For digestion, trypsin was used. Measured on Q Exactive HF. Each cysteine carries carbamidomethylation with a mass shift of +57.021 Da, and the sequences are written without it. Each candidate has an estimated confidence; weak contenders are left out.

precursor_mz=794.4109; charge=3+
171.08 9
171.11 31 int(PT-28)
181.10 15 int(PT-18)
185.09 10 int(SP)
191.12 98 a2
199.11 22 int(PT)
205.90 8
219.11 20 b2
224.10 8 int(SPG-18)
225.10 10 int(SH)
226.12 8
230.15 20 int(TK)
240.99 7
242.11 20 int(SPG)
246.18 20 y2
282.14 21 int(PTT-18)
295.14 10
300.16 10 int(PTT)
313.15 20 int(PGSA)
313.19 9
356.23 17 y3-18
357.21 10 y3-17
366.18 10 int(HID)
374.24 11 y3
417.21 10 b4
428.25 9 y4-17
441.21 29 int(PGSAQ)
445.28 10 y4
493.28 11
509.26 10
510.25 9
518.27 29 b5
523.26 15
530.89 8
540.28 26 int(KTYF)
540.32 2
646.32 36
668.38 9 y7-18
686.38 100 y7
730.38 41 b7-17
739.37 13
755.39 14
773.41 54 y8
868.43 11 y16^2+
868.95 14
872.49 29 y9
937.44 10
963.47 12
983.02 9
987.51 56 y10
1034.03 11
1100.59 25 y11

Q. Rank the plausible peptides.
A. AFPTTKTYFSHIDVSPGSAQVK - 0.99

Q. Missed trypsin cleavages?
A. The missed-cleavage count is 1, with no cut after K6.

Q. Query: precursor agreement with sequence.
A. The calculated m/z equals 794.4094; accordingly, the error equals +1.9 ppm.

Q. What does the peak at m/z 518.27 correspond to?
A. The ion b5 gives the peak at m/z 518.27; it corresponds to the first 5 residues (AFPTT), charge 1+.